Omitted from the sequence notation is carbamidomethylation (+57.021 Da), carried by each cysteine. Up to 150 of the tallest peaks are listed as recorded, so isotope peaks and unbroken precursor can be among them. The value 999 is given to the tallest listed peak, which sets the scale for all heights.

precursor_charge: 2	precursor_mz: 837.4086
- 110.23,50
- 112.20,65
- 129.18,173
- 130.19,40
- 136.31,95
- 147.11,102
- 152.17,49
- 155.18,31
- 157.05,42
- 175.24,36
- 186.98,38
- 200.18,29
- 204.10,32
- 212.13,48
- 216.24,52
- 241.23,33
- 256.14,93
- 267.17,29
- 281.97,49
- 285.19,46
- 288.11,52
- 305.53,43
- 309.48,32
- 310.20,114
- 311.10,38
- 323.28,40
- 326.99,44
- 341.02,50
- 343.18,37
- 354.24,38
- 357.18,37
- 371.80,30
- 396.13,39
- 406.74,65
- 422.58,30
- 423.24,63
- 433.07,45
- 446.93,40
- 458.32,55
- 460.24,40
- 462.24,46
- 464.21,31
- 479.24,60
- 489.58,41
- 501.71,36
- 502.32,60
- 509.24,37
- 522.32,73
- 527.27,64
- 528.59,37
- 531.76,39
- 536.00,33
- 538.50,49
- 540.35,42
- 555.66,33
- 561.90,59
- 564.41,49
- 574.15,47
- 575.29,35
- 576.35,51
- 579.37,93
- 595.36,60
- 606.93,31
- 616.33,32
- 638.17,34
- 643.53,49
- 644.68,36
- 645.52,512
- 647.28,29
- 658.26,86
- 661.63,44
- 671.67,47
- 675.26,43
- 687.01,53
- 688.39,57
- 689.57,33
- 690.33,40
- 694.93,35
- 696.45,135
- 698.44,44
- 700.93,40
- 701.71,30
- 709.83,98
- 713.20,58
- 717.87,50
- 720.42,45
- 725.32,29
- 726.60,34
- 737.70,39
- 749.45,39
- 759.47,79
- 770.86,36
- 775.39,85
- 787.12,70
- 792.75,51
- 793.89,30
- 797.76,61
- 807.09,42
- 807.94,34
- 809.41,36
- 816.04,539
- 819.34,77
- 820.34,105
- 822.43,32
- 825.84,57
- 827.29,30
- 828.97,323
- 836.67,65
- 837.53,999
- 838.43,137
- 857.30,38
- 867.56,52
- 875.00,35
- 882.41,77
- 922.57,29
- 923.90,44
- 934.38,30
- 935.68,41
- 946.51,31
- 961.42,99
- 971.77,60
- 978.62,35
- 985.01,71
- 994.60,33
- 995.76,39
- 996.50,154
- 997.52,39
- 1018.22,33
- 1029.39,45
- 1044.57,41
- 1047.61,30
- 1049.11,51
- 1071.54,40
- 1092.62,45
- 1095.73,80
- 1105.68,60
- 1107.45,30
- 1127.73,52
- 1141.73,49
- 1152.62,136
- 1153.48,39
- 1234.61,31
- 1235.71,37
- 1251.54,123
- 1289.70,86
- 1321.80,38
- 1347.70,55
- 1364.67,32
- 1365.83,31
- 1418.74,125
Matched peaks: y1 at 147.11, y2 at 310.20, y3 at 423.24, y5 at 595.36, y6 at 696.45, y8 at 882.41, y9 at 996.50, y11 at 1152.62, y12 at 1289.70, y12^2 at 645.52, y13 at 1418.74, y13^2 at 709.83, y14^2 at 759.47, b1 at 157.05, b2 at 256.14, b4 at 522.32, b5 at 579.37, b12 at 1251.54, b13 at 1364.67, b7-NH3 at 775.39, b9-NH3 at 961.42, b12-NH3 at 1234.61, b13-NH3 at 1347.70, a1 at 129.18, a3 at 357.18, H immonium at 110.23, y9+i at 997.52, y11+i at 1153.48, b13+i at 1365.83
Putative peptide: (+43.01)-LVEHGVNADTGDLYK
Assignment confidence: fairly high, 85%
Alternatives: none in contention
Formula: C72H112N20O26; Precursor error: -1.8 ppm; Share of listed intensity explained: 28%; Backbone bonds with an ion: 12 of 14; Residues the ladder does not order: A8-D9, G11-D12

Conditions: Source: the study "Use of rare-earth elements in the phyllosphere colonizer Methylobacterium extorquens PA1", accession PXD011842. Organism(s): Methylorubrum extorquens PA1. Sample conditions: strain: PA1; material: bacterial cells. The protein sample was treated with trypsin for digestion. The peptide ions were fragmented by HCD; the mass spectrometer was Orbitrap Fusion. Fragments were measured at unit resolution, so match them within 0.5 m/z.